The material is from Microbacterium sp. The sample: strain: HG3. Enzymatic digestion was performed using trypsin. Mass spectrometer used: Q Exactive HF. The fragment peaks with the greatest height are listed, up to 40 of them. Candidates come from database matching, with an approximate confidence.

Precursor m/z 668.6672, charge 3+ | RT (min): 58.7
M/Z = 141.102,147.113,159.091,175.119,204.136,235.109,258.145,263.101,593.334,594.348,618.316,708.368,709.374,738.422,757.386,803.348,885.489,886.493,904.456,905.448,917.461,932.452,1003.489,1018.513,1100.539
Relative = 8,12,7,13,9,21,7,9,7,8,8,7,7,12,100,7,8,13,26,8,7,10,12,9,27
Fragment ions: 147.11 -> y1 +K; 932.45 -> y7; 1003.49 -> y8 +A; 1100.54 -> y9 +P; 757.39 -> b7; 904.46 -> b8 +F; 258.15 -> y2-NH3; 235.11 -> internal DF-CO; 263.10 -> internal DF; 159.09 -> Imm-W
Rank 1: RVTGVEDFPADNEWIQK (prob. 90%)
PTMs: none
Molecular formula: C89H134N24O29
Precursor mass error: +2.5 ppm
Bond coverage: 5 of 16
Observed mass: 2002.980 Da
Residues whose order the peaks leave open: R1-D7, D11-Q16